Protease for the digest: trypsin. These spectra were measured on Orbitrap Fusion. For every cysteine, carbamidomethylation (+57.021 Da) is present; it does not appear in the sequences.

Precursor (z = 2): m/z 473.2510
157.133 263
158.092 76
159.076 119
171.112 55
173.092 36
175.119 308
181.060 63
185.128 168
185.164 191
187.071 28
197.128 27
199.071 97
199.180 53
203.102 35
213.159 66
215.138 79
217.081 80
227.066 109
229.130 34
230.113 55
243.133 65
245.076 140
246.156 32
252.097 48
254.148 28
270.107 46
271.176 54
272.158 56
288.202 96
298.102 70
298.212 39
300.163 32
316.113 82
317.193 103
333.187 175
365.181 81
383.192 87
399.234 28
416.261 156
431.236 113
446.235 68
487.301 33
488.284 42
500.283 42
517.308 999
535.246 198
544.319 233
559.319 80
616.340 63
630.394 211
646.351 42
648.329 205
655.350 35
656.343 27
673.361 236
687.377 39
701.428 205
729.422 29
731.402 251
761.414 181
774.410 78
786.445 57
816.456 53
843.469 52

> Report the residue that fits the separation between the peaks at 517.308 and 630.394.
The spacing of 113.086 matches leucine or isoleucine (L/I), whose residue mass is 113.084.

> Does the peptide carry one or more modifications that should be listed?
No modification to report.

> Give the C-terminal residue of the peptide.
The residue is arginine (R).

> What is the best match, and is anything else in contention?
EDAITQLR
Match probability: 99%
Other possibilities: none

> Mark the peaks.
517.308 -> y4; 175.119 -> y1; 630.394 -> y5; 701.428 -> y6; 416.261 -> y3; 245.076 -> b2; 227.066 -> b2-H2O; 288.202 -> y2; 316.113 -> b3; 217.081 -> a2; 158.092 -> y1-NH3; 298.102 -> b3-H2O; 271.176 -> y2-NH3; 816.456 -> y7; 500.283 -> y4-NH3; 399.234 -> y3-NH3
Apparently also in the isolation window: TGLELNAAR, charge 2, m/z 472.76; its peaks: 159.076 -> b2; 246.156 -> y2; 272.158 -> b3; 317.193 -> y3; 431.236 -> y4; 544.319 -> y5; 673.361 -> y6; 786.445 -> y7; 843.469 -> y8